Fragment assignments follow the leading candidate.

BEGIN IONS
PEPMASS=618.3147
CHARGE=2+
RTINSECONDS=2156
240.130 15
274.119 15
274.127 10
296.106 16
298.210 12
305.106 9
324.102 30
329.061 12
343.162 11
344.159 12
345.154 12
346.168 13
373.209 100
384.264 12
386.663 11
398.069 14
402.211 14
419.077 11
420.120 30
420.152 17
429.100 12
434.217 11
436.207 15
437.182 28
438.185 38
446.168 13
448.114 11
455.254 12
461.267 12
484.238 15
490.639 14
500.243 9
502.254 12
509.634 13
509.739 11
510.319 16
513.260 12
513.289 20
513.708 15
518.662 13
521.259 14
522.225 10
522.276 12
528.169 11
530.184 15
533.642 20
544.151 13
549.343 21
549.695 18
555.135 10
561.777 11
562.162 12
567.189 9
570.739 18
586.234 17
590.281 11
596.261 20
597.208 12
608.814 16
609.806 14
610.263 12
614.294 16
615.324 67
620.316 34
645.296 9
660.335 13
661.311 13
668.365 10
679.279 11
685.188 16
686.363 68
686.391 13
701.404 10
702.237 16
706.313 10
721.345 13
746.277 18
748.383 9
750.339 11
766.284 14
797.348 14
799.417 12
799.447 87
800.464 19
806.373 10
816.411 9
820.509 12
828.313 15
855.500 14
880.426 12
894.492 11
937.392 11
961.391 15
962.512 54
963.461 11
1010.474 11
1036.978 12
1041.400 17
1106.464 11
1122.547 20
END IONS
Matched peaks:
mz,ion
373.209,y3 +PEK
502.254,y4 +E
615.324,y5 +L
686.363,y6 +A
799.447,y7 +I
962.512,y8 +Y
1122.547,y9 +C(cam)
561.777,y9(2+)
274.119,b2 +LC(cam)
437.182,b3 +Y
484.238,y4-H2O
668.365,y6-H2O
609.806,precursor-NH3(2+)
298.210,internal IAL
Putative peptide: LC(cam)YIALEPEK
Certainty: 99%
Calculated monoisotopic mass: 1234.6268 Da; Error: -9.6 ppm; Matched intensity: 30%; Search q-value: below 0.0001

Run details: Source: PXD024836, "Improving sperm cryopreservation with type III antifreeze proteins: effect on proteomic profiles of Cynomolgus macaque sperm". Experimental condition: organism: Macaca fascicularis; material: sperm. The proteins underwent trypsin digestion. The mass spectrometer was timsTOF Pro.